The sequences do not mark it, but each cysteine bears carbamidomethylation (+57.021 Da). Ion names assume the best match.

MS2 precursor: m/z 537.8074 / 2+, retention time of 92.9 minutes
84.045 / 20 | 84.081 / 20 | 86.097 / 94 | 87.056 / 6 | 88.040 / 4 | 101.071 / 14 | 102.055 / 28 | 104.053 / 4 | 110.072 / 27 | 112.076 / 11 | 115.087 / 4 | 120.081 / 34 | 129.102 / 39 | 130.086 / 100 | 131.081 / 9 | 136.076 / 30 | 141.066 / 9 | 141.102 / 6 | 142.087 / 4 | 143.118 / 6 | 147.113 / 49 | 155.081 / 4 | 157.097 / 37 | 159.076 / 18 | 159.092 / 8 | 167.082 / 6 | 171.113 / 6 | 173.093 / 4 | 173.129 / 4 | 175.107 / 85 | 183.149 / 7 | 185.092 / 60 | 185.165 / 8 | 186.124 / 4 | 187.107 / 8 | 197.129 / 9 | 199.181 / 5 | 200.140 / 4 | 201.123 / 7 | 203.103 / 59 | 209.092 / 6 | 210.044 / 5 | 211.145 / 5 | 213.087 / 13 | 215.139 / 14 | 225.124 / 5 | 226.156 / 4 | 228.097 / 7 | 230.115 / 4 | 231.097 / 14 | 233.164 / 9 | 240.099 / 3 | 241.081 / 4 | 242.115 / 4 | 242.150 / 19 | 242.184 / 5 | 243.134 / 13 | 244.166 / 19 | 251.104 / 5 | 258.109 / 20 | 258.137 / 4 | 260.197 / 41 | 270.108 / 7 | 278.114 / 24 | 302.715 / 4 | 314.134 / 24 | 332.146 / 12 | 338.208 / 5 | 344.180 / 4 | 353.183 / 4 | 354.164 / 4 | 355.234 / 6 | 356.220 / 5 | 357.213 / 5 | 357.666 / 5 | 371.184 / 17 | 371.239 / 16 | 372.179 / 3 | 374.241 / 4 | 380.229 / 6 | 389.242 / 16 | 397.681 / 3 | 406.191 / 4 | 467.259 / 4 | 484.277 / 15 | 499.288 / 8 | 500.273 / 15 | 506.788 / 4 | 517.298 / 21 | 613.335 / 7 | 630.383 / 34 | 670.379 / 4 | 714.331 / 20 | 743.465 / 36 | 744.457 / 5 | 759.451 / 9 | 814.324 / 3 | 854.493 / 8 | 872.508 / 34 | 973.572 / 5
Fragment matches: imm. E-H2O at 84.045, imm. K-NH3 at 84.081, imm. L/I at 86.097, imm. Q at 101.071, imm. E at 102.055, y1-H2O at 129.102, y1-NH3 at 130.086, y1 at 147.113, a2 at 175.107, b2-H2O at 185.092, b2 at 203.103, internal TE-H2O at 213.087, internal EL-CO at 215.139, internal EL-H2O at 225.124, internal QE-CO at 230.115, internal TE at 231.097, internal QE-H2O at 240.099, internal LQ at 242.150, y2-H2O at 242.184, internal EL at 243.134, internal QE at 258.109, y2 at 260.197, b3-H2O at 314.134, b3 at 332.146, internal ELL-H2O at 338.208, internal TEL at 344.180, internal LLQ at 355.234, internal ELL at 356.220, y3 at 389.242, internal ELLQ at 484.277, y4-H2O at 499.288, y4-NH3 at 500.273, y4 at 517.298, y5 at 630.383, y6 at 743.465, y7-H2O at 854.493, y7 at 872.508
Suggested sequence: TTELLQELK
P(correct): 99%
Mods: none
Monoisotopic mass: 1073.5968 Da
Error: +3.2 ppm
Cleavages seen: 7 of 8
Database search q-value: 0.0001
Residues the ladder does not order: none

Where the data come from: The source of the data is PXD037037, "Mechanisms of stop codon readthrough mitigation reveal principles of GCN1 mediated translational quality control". Species listed for the study: Caenorhabditis elegans and Homo sapiens. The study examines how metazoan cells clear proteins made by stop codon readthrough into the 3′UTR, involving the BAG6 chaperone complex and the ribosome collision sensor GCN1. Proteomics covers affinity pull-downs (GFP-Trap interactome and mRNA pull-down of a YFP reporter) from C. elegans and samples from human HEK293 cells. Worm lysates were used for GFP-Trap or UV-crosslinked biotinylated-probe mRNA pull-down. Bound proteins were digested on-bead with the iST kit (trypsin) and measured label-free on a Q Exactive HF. Proteins were cut into peptides with trypsin. Spectra were recorded on Q Exactive HF using HCD fragmentation.